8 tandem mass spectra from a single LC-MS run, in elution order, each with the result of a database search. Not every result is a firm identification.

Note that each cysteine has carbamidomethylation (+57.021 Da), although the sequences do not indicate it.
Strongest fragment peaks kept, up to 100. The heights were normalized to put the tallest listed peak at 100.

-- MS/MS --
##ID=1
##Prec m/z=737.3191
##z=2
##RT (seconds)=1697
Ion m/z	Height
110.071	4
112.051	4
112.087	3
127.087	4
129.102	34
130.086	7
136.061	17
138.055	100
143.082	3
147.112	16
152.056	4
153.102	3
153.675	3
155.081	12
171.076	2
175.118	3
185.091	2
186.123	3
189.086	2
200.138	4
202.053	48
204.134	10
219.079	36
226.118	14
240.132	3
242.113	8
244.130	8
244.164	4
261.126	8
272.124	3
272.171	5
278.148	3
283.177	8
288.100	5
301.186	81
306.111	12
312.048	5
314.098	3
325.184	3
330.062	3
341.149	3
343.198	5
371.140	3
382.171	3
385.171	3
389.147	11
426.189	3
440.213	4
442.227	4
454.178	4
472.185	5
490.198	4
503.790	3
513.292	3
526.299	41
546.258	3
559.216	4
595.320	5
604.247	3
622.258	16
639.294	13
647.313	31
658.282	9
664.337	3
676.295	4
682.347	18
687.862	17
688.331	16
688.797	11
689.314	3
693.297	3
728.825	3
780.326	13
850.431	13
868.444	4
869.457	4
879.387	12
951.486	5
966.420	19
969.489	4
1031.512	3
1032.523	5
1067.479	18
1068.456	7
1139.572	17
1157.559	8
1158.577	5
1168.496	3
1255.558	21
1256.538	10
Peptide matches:
- AM(ox)STTSVSS(ph)PQPGK (prob. 99%)
Mods: oxidation on M2 and phosphorylation on S9
Precursor error: +1.2 ppm
Bonds covered: 11 of 13
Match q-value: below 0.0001
Observed mass: 1472.624 Da
Residues whose order the peaks leave open: A1-M2, P10-Q11
Interpreted peaks: y1-H2O = 129.102 | y1-NH3 = 130.086 | y1 = 147.112 | b2-CH4SO = 155.081 | y2-H2O = 186.123 | y2 = 204.134 | b2 = 219.079 | b3-CH4SO = 242.113 | y3-H2O = 283.177 | b3-H2O = 288.100 | y3 = 301.186 | b3 = 306.111 | b4-H2O = 389.147 | b5-H2O = 490.198 | y5 = 526.299 | y6-H3PO4 = 595.320 | b7-H2O = 676.295 | y7-H3PO4 = 682.347 | parent-H3PO4++ = 688.331 | y6 = 693.297 | y7 = 780.326 | y9-H3PO4 = 868.444 | y8 = 879.387 | y9 = 966.420 | y10-H3PO4 = 969.489 | y10 = 1067.479 | y12 = 1255.558

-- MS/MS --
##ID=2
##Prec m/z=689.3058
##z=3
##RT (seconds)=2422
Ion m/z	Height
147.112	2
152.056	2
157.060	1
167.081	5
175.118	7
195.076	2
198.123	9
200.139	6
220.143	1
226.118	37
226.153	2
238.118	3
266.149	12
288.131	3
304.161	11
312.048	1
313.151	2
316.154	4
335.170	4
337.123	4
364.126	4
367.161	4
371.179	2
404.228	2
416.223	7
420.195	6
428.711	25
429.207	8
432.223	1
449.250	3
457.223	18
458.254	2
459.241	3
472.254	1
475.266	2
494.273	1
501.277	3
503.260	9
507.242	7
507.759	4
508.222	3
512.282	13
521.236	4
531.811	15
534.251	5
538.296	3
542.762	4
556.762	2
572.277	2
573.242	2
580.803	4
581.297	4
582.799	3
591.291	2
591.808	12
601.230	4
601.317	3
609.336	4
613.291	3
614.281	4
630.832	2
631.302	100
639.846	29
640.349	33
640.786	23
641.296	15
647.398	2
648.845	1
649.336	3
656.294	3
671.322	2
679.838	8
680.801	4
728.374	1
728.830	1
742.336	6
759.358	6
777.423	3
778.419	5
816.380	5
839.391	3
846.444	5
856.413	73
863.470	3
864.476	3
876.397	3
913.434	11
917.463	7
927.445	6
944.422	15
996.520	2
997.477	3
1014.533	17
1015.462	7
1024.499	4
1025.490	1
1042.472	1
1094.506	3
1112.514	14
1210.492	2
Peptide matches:
- AKTQT(ph)PPAS(ph)PAPQPTEER (prob. 85%)
- AKT(ph)QTPPAS(ph)PAPQPTEER (prob. 15%)
Mods: phosphorylation on T5 and phosphorylation on S9
Precursor error: +1.8 ppm
Bonds covered: 10 of 17
Observed mass: 2064.896 Da
Residues whose order the peaks leave open: A1-K2, T3-T5, P6-S9, T15-E16
Interpreted peaks, taking the likeliest candidate: y1 = 175.118 | PQ-CO internal = 198.123 | b2 = 200.139 | PQ internal = 226.118 | PPA internal = 266.149 | y2 = 304.161 | y5++ = 316.154 | y6-H2O++ = 371.179 | y7-NH3++ = 420.195 | y7++ = 428.711 | b5-H3PO4 = 512.282 | b10-H3PO4++ = 521.236 | y4 = 534.251 | b11-H3PO4++ = 556.762 | b6-H3PO4 = 609.336 | y5-H2O = 613.291 | y5-NH3 = 614.281 | y5 = 631.302 | y13-H3PO4++ = 679.838 | y13++ = 728.830 | y6-NH3 = 742.336 | y6 = 759.358 | b8-H3PO4 = 777.423 | y7-NH3 = 839.391 | y7 = 856.413 | y8 = 927.445 | b9-H3PO4 = 944.422 | y9 = 1024.499 | b11-H3PO4 = 1112.514 | b11 = 1210.492

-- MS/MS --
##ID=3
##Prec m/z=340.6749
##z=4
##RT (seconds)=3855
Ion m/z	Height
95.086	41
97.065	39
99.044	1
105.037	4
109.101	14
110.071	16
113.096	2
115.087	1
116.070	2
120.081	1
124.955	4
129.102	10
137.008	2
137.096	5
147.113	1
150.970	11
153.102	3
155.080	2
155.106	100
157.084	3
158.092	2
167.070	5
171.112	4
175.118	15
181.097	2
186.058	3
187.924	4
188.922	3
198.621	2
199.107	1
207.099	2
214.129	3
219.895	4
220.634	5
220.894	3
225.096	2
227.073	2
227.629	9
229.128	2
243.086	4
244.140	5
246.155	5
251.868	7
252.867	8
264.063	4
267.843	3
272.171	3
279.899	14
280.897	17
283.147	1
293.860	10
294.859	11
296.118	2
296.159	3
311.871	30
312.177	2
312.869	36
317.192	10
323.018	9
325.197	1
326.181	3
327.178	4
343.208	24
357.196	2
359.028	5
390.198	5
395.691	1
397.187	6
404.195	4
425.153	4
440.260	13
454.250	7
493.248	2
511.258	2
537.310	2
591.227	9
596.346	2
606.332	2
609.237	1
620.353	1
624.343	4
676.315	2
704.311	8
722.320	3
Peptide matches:
- SRT(ph)PSLPTPPAR (prob. 95%)
Mods: phosphorylation on T3
Precursor error: -0.2 ppm
Bonds covered: 8 of 11
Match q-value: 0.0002
Observed mass: 1358.670 Da
Residues whose order the peaks leave open: S1-R2, P4-S5, P7-T8
Interpreted peaks: y1-NH3 = 158.092 | y1 = 175.118 | y4++ = 220.634 | y2-NH3 = 229.128 | b2 = 244.140 | y2 = 246.155 | b5-H2O++ = 296.118 | y3-H2O = 325.197 | y3-NH3 = 326.181 | b3-H3PO4 = 327.178 | y3 = 343.208 | b3 = 425.153 | y4 = 440.260 | b5-H3PO4 = 511.258 | b5-H2O = 591.227 | b5 = 609.237 | y6-H2O = 620.353 | b6-H3PO4 = 624.343 | b6-H2O = 704.311 | b6 = 722.320

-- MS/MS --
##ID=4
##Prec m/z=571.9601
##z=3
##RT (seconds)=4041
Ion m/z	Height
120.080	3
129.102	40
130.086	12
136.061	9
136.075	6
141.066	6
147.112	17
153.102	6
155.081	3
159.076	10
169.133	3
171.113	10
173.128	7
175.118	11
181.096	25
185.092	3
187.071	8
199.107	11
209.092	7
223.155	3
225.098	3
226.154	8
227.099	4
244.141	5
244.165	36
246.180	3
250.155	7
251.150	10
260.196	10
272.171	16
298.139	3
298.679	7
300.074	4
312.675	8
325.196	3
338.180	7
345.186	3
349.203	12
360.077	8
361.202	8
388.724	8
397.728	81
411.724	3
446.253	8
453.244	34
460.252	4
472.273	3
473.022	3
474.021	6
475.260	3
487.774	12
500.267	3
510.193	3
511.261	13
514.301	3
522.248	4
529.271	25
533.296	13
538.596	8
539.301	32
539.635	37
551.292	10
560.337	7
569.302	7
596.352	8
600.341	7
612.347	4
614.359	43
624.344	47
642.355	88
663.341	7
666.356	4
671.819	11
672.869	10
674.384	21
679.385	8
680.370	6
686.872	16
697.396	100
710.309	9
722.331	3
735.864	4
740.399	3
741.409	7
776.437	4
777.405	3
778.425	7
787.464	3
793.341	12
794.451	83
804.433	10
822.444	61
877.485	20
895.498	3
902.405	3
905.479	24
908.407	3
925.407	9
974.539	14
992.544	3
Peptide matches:
- SRTPSLPT(ph)PPAREPK (prob. 98%)
Mods: phosphorylation on T8
Precursor error: -1.5 ppm
Bonds covered: 9 of 14
Observed mass: 1712.858 Da
Residues whose order the peaks leave open: S1-R2, P4-S5, P7-T8, A11-E13
Interpreted peaks: y1-H2O = 129.102 | y1-NH3 = 130.086 | y1 = 147.112 | TP-CO internal = 171.113 | TP-H2O internal = 181.096 | PS internal = 185.092 | TP internal = 199.107 | y2-H2O = 226.154 | b2 = 244.141 | y2 = 244.165 | b6-H2O++ = 312.675 | PAR internal = 325.196 | b3 = 345.186 | y6++ = 349.203 | b7-H2O++ = 361.202 | y7-H2O++ = 388.724 | y7++ = 397.728 | b8-H3PO4++ = 411.724 | b9-H3PO4++ = 460.252 | y9-H3PO4++ = 487.774 | b5-H2O = 511.261 | b5 = 529.271 | parent-H3PO4+++ = 539.301 | parent-H3PO4+++ iso1 = 539.635 | PPARE internal = 551.292 | y5 = 600.341 | a6 = 614.359 | b6-H2O = 624.344 | b6 = 642.355 | y6-H2O = 679.385 | y6-NH3 = 680.370 | b13-H3PO4++ = 686.872 | y6 = 697.396 | b13++ = 735.864 | y7-H2O = 776.437 | y7 = 794.451 | b8-H3PO4 = 822.444 | y8-H3PO4 = 877.485 | b8-H2O = 902.405 | y9-H3PO4 = 974.539

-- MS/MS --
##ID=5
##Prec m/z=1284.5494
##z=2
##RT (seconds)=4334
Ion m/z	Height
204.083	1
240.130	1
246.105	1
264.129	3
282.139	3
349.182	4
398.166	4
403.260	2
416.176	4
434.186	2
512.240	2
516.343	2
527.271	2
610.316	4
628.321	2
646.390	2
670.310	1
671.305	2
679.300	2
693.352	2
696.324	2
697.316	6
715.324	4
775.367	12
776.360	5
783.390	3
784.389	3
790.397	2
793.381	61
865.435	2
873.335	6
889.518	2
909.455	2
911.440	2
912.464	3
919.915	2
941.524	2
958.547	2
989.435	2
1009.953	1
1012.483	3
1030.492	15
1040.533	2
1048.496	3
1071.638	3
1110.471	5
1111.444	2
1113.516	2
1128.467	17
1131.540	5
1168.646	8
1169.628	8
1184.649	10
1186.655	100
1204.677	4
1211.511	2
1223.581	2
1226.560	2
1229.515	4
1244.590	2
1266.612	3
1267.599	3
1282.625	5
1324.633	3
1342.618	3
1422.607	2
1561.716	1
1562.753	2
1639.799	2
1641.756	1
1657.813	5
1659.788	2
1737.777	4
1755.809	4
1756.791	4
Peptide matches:
- SGTSTPTT(ph)PGSTAITPGT(ph)PPSYSSR (prob. 80%)
Observed mass: 2567.084 Da
Interpreted peaks: b3 = 246.105 | y3 = 349.182 | b5-H2O = 416.176 | b5 = 434.186 | y4 = 512.240 | y6-NH3 = 679.300 | y6 = 696.324 | b8-H3PO4 = 715.324 | y7-H2O = 775.367 | y7-NH3 = 776.360 | y7 = 793.381 | y18-H3PO4++ = 919.915 | y10-H3PO4 = 1030.492 | y10-H2O = 1110.471 | y10-NH3 = 1111.444 | y10 = 1128.467 | y11-H3PO4 = 1131.540 | y11-H2O = 1211.511 | y11 = 1229.515 | y12 = 1342.618 | b15-H2O = 1422.607 | y17-H3PO4 = 1657.813 | y17-H2O = 1737.777 | y17 = 1755.809

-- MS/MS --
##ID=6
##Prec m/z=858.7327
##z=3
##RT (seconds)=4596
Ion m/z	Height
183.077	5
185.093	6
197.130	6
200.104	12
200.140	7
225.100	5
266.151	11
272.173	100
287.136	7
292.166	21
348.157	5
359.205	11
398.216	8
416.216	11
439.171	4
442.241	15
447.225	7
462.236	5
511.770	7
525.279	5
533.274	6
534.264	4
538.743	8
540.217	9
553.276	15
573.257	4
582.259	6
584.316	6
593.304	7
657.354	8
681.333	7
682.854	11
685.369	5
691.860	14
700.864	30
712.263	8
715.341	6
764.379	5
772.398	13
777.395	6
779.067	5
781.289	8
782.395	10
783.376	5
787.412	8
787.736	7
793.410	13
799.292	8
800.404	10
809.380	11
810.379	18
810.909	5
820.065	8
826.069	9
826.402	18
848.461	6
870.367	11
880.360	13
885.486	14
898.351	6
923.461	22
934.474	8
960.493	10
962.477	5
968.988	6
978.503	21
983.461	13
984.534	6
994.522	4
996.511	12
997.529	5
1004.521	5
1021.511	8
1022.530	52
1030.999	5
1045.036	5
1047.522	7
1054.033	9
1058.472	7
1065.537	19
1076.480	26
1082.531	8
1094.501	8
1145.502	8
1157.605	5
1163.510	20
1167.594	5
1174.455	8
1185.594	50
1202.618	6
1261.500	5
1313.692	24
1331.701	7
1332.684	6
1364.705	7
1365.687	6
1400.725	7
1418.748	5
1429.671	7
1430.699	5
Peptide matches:
- AKTDHGAEIVYKSPVVS(ph)GDTS(ph)PR (prob. 80%)
- AKTDHGAEIVYKSPVVS(ph)GDT(ph)SPR (prob. 10%)
Observed mass: 2573.176 Da
Interpreted peaks, taking the likeliest candidate: SP internal = 185.093 | PV internal = 197.130 | b2 = 200.140 | y2 = 272.173 | YK internal = 292.166 | b4 = 416.216 | y3 = 439.171 | y4-H3PO4 = 442.241 | b9++ = 462.236 | b10++ = 511.770 | a5 = 525.279 | y10-H3PO4++ = 538.743 | y4 = 540.217 | b5 = 553.276 | y11-H3PO4++ = 582.259 | b11++ = 593.304 | b12++ = 657.354 | b7 = 681.333 | b13-H2O++ = 691.860 | b13++ = 700.864 | y6 = 712.263 | y7-H3PO4 = 781.289 | b8 = 810.379 | parent-H3PO4+++ = 826.069 | parent-H3PO4+++ iso1 = 826.402 | b16++ = 848.461 | y8-H3PO4 = 880.360 | b9 = 923.461 | y18-H3PO4++ = 962.477 | b19-H3PO4++ = 968.988 | b10-H2O = 1004.521 | b10 = 1022.530 | y19-H3PO4++ = 1030.999 | y10-H3PO4 = 1076.480 | a11 = 1157.605 | y11-H3PO4 = 1163.510 | b11-H2O = 1167.594 | y10 = 1174.455 | b11 = 1185.594 | y11 = 1261.500 | b12 = 1313.692 | b13 = 1400.725

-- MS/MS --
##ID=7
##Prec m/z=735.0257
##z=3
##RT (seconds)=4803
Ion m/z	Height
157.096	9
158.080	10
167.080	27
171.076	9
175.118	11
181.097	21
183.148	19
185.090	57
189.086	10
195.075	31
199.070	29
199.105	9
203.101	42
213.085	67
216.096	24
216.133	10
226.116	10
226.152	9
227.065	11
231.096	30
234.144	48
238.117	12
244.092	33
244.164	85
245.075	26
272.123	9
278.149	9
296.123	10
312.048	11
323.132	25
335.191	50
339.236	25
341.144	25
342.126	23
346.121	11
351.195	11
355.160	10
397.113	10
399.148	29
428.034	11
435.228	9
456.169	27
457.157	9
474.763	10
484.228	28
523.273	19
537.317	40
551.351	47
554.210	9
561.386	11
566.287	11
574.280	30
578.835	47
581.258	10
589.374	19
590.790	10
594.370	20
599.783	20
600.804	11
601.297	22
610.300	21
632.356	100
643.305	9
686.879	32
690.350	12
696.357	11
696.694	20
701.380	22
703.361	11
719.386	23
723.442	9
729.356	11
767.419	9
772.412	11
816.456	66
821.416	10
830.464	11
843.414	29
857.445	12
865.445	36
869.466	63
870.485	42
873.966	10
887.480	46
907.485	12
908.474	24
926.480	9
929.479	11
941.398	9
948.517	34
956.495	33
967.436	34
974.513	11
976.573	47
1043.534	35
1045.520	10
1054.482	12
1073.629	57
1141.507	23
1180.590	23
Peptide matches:
- ETQDPLKLHSSPAS(ph)PSLTSK (prob. 50%)
- ETQDPLKLHSS(ph)PASPSLTSK (prob. 40%)
- ETQDPLKLHS(ph)SPASPSLTSK (prob. 10%)
Observed mass: 2202.055 Da
Interpreted peaks, taking the likeliest candidate: SP-CO internal = 157.096 | SP-H2O internal = 167.080 | TS-H2O internal = 171.076 | SP internal = 185.090 | TS internal = 189.086 | a2 = 203.101 | b2-H2O = 213.085 | QD-CO internal = 216.096 | y2-H2O = 216.133 | b2 = 231.096 | y2 = 234.144 | QD internal = 244.092 | SSP internal = 272.123 | y3 = 335.191 | PLK internal = 339.236 | b3-H2O = 341.144 | b3-NH3 = 342.126 | y7-H3PO4++ = 351.195 | b4-H2O = 456.169 | b4-NH3 = 457.157 | y9++ = 484.228 | b9-NH3++ = 523.273 | b5-NH3 = 554.210 | b10-H2O++ = 566.287 | y12-H3PO4++ = 590.790 | b11-NH3++ = 610.300 | y6 = 632.356 | y7-H3PO4 = 701.380 | parent-NH3+++ = 729.356 | y8-H3PO4 = 772.412 | y16-H3PO4++ = 816.456 | y16++ = 865.445 | y9-H3PO4 = 869.466 | y17-H3PO4++ = 873.966 | b8-H2O = 907.485 | b8-NH3 = 908.474 | y10-H3PO4 = 956.495 | y9 = 967.436 | y11-H3PO4 = 1043.534 | b9-NH3 = 1045.520 | y10 = 1054.482 | y11 = 1141.507 | y12-H3PO4 = 1180.590

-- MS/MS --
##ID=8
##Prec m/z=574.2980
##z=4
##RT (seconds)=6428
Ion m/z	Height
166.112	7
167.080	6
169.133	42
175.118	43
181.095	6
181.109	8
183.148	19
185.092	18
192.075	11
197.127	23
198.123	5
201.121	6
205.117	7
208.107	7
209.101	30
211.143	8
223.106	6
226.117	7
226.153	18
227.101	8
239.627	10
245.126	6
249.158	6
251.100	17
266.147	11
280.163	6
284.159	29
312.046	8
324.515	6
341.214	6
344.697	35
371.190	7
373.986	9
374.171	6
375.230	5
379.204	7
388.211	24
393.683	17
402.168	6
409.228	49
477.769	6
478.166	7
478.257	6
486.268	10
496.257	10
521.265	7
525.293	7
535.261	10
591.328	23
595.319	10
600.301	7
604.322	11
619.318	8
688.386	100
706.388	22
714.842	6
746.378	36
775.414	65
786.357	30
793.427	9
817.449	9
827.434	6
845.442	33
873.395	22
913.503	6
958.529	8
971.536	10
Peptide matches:
- QPPKSPQVLYSPVSPLS(ph)PHR (prob. 90%)
Mods: phosphorylation on S17
Precursor error: +0.4 ppm
Bonds covered: 6 of 19
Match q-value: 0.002
Observed mass: 2293.163 Da
Residues whose order the peaks leave open: Q1-P2, P3-S11, P12-V13, P15-S17, P18-H19
Interpreted peaks: SP-H2O internal = 167.080 | PV-CO internal = 169.133 | y1 = 175.118 | PL-CO internal = 183.148 | SP internal = 185.092 | PV internal = 197.127 | a2 = 198.123 | y3++ = 205.117 | b2-H2O = 208.107 | PL internal = 211.143 | YS-CO internal = 223.106 | b2 = 226.117 | PK internal = 226.153 | y4-H3PO4++ = 239.627 | YS internal = 251.100 | SPV-H2O internal = 266.147 | SPV internal = 284.159 | QVL internal = 341.214 | y6-H3PO4++ = 344.697 | SPVS internal = 371.190 | y7-H3PO4++ = 388.211 | y6++ = 393.683 | y3 = 409.228 | y9-H3PO4++ = 486.268 | b5-NH3 = 521.265 | y9++ = 535.261 | y5-H3PO4 = 591.328 | b11-H2O++ = 604.322 | y6-H3PO4 = 688.386 | b7-NH3 = 746.378 | y7-H3PO4 = 775.414 | y6 = 786.357 | b8-NH3 = 845.442 | y7 = 873.395 | b9-NH3 = 958.529 | y9-H3PO4 = 971.536

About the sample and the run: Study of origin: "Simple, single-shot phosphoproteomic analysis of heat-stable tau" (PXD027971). The study covers Macaca mulatta and Rattus norvegicus. Proteins were subjected to digestion with trypsin. Spectrometer: Q Exactive.